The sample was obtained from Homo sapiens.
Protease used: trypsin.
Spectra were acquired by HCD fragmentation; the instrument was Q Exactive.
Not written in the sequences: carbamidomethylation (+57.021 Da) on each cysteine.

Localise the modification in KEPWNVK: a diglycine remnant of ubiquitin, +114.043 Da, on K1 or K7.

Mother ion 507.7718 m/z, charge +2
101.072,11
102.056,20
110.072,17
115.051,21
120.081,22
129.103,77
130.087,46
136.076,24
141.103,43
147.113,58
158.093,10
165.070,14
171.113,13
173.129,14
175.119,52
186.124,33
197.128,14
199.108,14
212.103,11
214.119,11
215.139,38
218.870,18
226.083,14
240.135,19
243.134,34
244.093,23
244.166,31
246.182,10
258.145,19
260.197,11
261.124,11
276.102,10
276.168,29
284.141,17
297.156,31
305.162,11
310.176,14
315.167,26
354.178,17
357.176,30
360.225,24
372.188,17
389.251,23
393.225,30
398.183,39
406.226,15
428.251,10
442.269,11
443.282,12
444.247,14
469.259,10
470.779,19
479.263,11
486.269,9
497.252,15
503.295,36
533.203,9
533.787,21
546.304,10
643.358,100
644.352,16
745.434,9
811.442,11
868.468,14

Modification at K1 explains y1 at 147.113, b2 at 372.188 and y5 at 643.358; modification at K7 does not. The modification is assigned to K1: K[GG]EPWNVK.

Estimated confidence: 0.99
Fragment annotation: y1 = 147.113, y2 = 246.182, y3 = 360.225, y4 = 546.304, y5 = 643.358, b2 = 372.188, y1-H2O = 129.103, y1-NH3 = 130.087, b2-H2O = 354.178, imm(E) = 102.056